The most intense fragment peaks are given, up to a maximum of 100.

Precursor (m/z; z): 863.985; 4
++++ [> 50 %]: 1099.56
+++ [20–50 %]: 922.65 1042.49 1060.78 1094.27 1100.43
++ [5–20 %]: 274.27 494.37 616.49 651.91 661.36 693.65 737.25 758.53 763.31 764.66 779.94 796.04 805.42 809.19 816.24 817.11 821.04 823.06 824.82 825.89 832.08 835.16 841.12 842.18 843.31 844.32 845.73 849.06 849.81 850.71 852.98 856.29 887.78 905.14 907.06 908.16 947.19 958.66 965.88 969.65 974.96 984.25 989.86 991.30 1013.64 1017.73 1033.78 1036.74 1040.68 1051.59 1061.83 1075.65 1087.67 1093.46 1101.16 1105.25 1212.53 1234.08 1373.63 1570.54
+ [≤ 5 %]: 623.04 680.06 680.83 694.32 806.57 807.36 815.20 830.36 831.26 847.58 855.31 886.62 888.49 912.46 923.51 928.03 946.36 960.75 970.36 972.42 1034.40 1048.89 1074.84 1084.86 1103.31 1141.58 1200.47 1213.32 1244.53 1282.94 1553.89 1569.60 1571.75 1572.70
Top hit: (+229.16)-VSAEVQSVK(+229.16)EEQAHVEQEVK(+229.16)QEVR [almost certain, 99%]
Molecular formula: C140[13C]12H253N38[15N]3O49
Calculated monoisotopic mass: 3451.8879 Da
Source protein: Macrophage scavenger receptor types I and II (Msr1, P30204)
Position in protein: 226-249
Species: Mus musculus
Residues whose order the peaks leave open: S2-E4, V5-V8, K9-E10, Q17-V19, K20-E22, V23-R24
Ion assignments:
y_2: 274.27
b_4: 616.49
b_10^2: 758.53
y_16^3: 809.19
b_11^2 or b_18^3: 823.06
y_12^2: 841.12
y_5: 888.49
y_13^2: 905.14
b_7-18: 912.46
b_13^2: 922.65
b_14^2: 991.30
b_15^2: 1040.68
y_23^3: 1042.49
b_22^3: 1060.78
y_7-17: 1099.56
y_7-17 13C: 1100.43
b_16^2: 1105.25
y_9: 1373.63

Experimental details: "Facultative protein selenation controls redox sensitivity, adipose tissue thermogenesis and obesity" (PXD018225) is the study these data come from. Biological source: Mus musculus. Proteins were cut into peptides with trypsin. These are CID spectra acquired on LTQ Orbitrap Velos. The fragment scans are low resolution (about ±0.5 m/z).